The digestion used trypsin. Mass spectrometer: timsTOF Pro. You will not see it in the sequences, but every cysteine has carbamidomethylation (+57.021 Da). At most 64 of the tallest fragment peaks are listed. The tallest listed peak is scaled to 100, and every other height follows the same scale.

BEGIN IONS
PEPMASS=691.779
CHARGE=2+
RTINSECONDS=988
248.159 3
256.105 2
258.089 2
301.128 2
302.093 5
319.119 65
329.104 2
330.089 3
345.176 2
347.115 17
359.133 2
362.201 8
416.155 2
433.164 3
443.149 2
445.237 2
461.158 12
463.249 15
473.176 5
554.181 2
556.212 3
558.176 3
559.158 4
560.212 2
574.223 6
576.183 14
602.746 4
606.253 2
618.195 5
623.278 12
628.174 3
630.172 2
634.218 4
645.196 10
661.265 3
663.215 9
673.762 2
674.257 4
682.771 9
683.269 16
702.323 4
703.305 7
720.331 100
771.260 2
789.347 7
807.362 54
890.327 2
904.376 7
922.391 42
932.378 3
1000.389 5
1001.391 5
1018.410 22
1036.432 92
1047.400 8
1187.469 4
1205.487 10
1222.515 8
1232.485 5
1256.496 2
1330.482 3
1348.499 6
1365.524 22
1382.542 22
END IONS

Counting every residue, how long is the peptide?
Residues: 11.

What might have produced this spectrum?
- CWNDSPCTNTK 99%

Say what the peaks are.
248.159 (y2) | 258.089 (int(PC)) | 301.128 (int(WN)) | 319.119 (a2) | 329.104 (b2-H2O) | 345.176 (y3-NH3) | 347.115 (b2) | 359.133 (int(PCT)) | 362.201 (y3) | 416.155 (int(WND)) | 433.164 (a3) | 443.149 (b3-H2O) | 445.237 (y4-H2O) | 461.158 (b3) | 463.249 (y4) | 473.176 (int(PCTN)) | 558.176 (b4-H2O) | 559.158 (b4-NH3) | 574.223 (int(PCTNT)) | 576.183 (b4) | 606.253 (y5-NH3) | 623.278 (y5) | 663.215 (b5) | 682.771 (prec-H2O²⁺) | 702.323 (y6-H2O) | 703.305 (y6-NH3) | 720.331 (y6) | 789.347 (y7-H2O) | 807.362 (y7) | 904.376 (y8-H2O) | 922.391 (y8) | 1036.432 (y9) | 1205.487 (y10-NH3) | 1222.515 (y10) | 1382.542 (prec)

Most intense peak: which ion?
The identity of the m/z 720.331 peak is y6: the last 6 residues (PCTNTK), charge 1+.